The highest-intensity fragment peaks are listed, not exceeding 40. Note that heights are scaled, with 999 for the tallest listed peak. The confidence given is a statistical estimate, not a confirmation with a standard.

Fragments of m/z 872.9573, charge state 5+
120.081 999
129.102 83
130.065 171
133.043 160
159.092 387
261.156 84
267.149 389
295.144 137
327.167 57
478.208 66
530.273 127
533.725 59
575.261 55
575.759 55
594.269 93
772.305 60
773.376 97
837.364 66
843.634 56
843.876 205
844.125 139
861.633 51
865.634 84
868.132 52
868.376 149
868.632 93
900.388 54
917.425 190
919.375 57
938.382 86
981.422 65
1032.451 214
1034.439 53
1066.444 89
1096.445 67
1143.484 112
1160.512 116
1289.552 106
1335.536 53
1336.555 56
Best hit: unidentified
Measured neutral mass: 4359.750 Da

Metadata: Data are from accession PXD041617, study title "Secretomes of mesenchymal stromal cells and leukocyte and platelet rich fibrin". The origin of the sample is Homo sapiens. The study compares the secreted proteome of human bone marrow mesenchymal stromal cells with that of leukocyte- and platelet-rich fibrin, an established growth-factor therapy, in the context of wound healing and regeneration. Conditioned media from three donors per group were analysed by label-free quantitative proteomics, with an additional pooled sample per group. Recorded for this sample: material: L-PRF conditioned medium; extract: conditioned medium, 3 kDa ultrafiltration. The protease used was trypsin. Fragmentation by HCD; spectra measured on LTQ Orbitrap Elite.